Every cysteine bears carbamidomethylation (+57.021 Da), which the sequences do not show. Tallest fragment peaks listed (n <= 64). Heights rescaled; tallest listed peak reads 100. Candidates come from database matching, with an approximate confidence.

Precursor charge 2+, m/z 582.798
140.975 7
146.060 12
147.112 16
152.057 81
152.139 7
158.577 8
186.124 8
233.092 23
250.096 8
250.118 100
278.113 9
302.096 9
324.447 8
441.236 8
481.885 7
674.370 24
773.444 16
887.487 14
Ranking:
* NYNVGDQ(+0.98)IIK, probability 85%
Mods: deamidation on Q7; Elemental formula: C51H81N13O18; Calculated mass: 1163.5823 Da; Intensity explained: 52%; Cleavages seen: 4 of 9; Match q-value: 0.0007; Source protein: Histone H1.3 (hil-3, Q19743); Residues: 70-79; Neutral mass: 1163.581 Da; Order not fixed by the main ion series: N1-Y2, G5-I9
Matched peaks: y(1)+ (147.112) | a(2)+ (250.118) | b(2)+ (278.113) | internal GDQ(+0.98) (302.096) | y(6)+ (674.370) | y(7)+ (773.444) | y(8)+ (887.487)

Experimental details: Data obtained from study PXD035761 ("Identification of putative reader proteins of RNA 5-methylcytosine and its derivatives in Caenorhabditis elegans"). The specimen is from Caenorhabditis elegans. Sample details: material: whole worm lysate, RNA bait pulldown; time: gravid adult; medium: NGM plates with E. coli HB101. Proteolysis was carried out with trypsin. Mass spectrometer: Q Exactive. The peak lists were processed by MaxQuant, which moves fragments of known charge to their 1+ m/z.